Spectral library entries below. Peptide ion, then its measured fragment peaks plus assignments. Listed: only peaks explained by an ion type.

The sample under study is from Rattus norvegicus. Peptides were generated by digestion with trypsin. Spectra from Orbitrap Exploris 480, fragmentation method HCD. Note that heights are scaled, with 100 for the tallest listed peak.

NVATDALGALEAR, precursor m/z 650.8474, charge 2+
186.124[100] = a2
1087.574[96] = y11
214.119[57] = b2
1016.537[54] = y10
616.341[51] = y6
915.488[27] = y9
729.423[26] = y7
800.462[25] = y8
285.155[20] = b3
246.156[10] = y2
1069.560[9] = y11-H2O
488.283[7] = y4
559.321[6] = y5
175.119[5] = y1
535.286[5] = y11-H2O++
288.118[5] = int(ATD)
359.157[4] = int(ATDA)
572.272[4] = b6
375.201[4] = y3
173.093[4] = int(AT)
268.130[3] = b3-NH3
386.202[3] = b4
555.247[2] = b6-NH3
484.207[2] = b5-NH3
267.147[2] = b3-H2O
554.262[2] = b6-H2O
642.348[2] = p-H2O++ isotope
641.842[2] = p-H2O++
685.354[2] = b7
270.109[2] = int(ATD-H2O)
197.093[2] = b2-NH3
501.232[1] = b5
401.201[1] = int(TDAL)
145.098[1] = int(AT-CO)
Certainty: 99%

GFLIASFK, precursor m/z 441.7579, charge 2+
177.102[100] = a2
120.081[67] = imm. F
678.418[58] = y6
565.334[53] = y5
452.249[43] = y4
205.097[36] = b2
199.180[18] = int(LI-CO)
381.213[17] = y3
147.113[16] = y1
294.181[13] = y2
129.102[12] = y1-H2O
318.180[12] = b3
227.175[10] = int(LI)
130.086[6] = y1-NH3
185.129[6] = int(IA)
233.165[5] = int(FL-CO)
157.133[4] = int(IA-CO)
434.241[3] = y4-H2O
276.170[3] = y2-H2O
419.227[3] = int(IASF)
207.113[2] = int(SF-CO)
159.076[2] = int(AS)
261.159[2] = int(FL)
339.710[2] = y6++
298.215[2] = int(LIA)
235.109[2] = int(SF)
385.246[2] = int(LIAS)
432.753[1] = p-H2O++
Certainty: 99%

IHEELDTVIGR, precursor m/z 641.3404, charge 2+
1031.537[100] = y9
584.801[91] = y10++
251.150[50] = b2
902.492[31] = y8
175.119[29] = y1
110.071[25] = imm. H
380.193[15] = b3
773.453[15] = y7
223.155[14] = a2
545.342[14] = y5
660.363[12] = y6
444.293[12] = y4
Certainty: 90%

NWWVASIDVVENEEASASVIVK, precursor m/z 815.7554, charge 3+
903.503[100] = y9
159.092[94] = imm. W
487.207[90] = b3
774.474[86] = y8
273.135[85] = a2
1146.597[79] = y11
703.434[73] = y7
301.128[71] = b2
1275.657[69] = y12
586.278[61] = b4
972.463[52] = b8
147.113[48] = y1
129.103[44] = y1-H2O
1032.554[39] = y10
1071.522[37] = b9
359.267[33] = y3
1043.526[28] = a9
246.182[27] = y2
616.408[26] = y6
Certainty: 99%

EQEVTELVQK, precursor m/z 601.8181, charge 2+
717.414[100] = y6
240.098[73] = b2-H2O
369.140[52] = b3-H2O
945.523[49] = y8
816.483[36] = y7
147.113[29] = y1
275.171[25] = y2
374.240[20] = y3
258.109[20] = b2
616.367[18] = y5
487.325[18] = y4
258.145[16] = y2-NH3
129.102[16] = y1-H2O
201.123[12] = int(VT)
569.256[12] = b5-H2O
257.161[11] = y2-H2O
130.086[11] = y1-NH3
183.113[11] = int(VT-H2O)
344.183[10] = int(TEL)
468.206[9] = b4-H2O
229.118[9] = int(EV)
443.249[8] = int(VTEL)
387.147[7] = b3
528.289[7] = y9-H2O++
Certainty: 99%